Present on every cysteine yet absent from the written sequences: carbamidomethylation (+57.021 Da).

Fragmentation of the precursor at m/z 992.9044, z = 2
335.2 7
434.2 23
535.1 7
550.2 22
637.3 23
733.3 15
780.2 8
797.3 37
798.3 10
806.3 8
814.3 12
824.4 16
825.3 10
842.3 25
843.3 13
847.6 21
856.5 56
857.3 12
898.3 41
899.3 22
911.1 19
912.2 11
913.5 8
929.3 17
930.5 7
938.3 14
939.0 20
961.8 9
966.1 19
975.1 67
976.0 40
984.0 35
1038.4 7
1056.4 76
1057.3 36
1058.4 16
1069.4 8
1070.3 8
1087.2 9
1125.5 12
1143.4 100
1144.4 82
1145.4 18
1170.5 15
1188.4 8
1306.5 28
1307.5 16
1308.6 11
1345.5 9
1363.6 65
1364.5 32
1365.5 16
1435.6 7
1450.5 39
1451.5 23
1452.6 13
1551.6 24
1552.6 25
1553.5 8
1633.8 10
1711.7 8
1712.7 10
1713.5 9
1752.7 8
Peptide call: CLCTSGYSGTTCSSQTSK (confident)
Modified residues: only the fixed ones | Cleavages seen: 12 of 17 | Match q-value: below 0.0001 | Precursor neutral mass: 1983.794 Da
Fragment ions: 335.2 y3; 550.2 y5; 637.3 y6; 797.3 y7; 898.3 y8; 1056.4 y10; 1143.4 y11; 1306.5 y12; 1363.6 y13; 1450.5 y14; 1551.6 y15; 1711.7 y16; 856.5 y16^2; 434.2 b3; 535.1 b4; 842.3 b7; 929.3 b8; 1087.2 b10; 1188.4 b11; 1435.6 b13; 780.2 y7-NH3; 1038.4 y10-H2O; 1125.5 y11-H2O; 1345.5 y13-H2O; 824.4 b7-H2O; 1069.4 b10-H2O; 1170.5 b11-H2O; 814.3 a7; 984.0 prec-H2O^2; 798.3 y7+i; 825.3 b7-H2O+i; 843.3 b7+i; 899.3 y8+i; 930.5 b8+i; 1057.3 y10+i; 1144.4 y11+i; 1307.5 y12+i; 1364.5 y13+i; 1451.5 y14+i; 1552.6 y15+i; 1712.7 y16+i

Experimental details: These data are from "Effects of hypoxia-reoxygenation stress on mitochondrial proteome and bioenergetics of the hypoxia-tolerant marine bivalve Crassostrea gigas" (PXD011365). The sample is from Magallana gigas. Recorded for this sample: material: gill mitochondria; extract: phosphoprotein-enriched mitochondrial proteins. Cleavage enzyme: trypsin. Fragment masses are of low resolution, good to about 0.5 m/z.